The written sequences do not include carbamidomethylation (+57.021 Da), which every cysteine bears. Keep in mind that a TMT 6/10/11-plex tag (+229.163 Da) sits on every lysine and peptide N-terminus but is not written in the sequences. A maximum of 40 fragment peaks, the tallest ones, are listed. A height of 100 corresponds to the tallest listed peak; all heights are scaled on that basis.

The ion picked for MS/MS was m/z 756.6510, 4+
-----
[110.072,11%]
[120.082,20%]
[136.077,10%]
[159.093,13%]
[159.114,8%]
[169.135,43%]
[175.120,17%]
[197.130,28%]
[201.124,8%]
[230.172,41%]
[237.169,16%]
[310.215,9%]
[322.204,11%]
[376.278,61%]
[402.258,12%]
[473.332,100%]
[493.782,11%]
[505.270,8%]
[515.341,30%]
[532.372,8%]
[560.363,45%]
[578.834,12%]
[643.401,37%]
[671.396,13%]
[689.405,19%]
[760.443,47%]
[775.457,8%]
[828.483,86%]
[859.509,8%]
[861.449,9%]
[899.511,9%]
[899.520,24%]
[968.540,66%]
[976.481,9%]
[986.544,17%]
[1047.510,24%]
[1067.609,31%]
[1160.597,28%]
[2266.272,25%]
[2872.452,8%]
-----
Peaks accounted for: 376.278 y1, 473.332 y2, 237.169 y2(2+), 560.363 y3, 689.405 y4, 760.443 y5, 859.509 y6, 402.258 b2, 515.341 b3, 643.401 b4, 828.483 b6, 899.511 b7, 986.544 b8, 671.396 y4-H2O, 968.540 b8-H2O, 1067.609 b9-H2O, 201.124 SL internal, 230.172 tag ion
Assignment: TALQNAASVASLM(+15.99)LTTDCAVAESPK (confidence 99%)
Calculated monoisotopic mass: 3022.5721 Da
Matched intensity: 65%
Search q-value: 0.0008
Source protein: Chaperonin GroEL (groEL, Q0KDR7)
Position in protein: 502-526
Organism: Cupriavidus necator
Residues whose order the peaks leave open: T1-A2, N5-A6, V9-A19

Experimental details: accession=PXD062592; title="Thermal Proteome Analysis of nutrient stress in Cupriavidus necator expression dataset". The material is from Cupriavidus necator H16. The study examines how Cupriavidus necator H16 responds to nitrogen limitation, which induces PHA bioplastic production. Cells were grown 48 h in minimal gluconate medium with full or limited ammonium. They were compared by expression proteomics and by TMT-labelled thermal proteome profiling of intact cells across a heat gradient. Sample conditions: strain: H16; material: cells. Protein cleavage by trypsin. Run on Q Exactive. Fragment m/z values are singly charged equivalents where a charge could be assigned, and as recorded otherwise.